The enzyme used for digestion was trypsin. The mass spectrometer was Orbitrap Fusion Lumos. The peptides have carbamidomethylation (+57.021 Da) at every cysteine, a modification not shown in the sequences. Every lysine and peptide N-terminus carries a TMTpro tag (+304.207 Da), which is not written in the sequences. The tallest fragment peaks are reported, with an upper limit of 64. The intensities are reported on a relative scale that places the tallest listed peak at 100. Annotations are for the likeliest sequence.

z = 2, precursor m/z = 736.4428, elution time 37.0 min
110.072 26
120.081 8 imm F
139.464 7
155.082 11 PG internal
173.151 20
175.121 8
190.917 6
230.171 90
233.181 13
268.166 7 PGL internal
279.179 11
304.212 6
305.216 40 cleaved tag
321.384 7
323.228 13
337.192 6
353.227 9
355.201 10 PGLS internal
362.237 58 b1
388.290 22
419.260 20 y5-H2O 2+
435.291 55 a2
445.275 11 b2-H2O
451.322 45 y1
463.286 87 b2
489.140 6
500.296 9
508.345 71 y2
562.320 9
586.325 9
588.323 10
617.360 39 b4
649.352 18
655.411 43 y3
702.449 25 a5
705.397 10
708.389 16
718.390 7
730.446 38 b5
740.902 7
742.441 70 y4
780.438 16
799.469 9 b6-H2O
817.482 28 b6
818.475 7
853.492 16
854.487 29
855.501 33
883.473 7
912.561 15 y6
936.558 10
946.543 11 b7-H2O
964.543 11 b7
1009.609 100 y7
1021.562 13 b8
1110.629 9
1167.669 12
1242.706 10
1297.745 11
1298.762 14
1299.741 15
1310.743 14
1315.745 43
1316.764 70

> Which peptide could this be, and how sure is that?
GTPGLSFGK
Probability: 99%
Also possible: -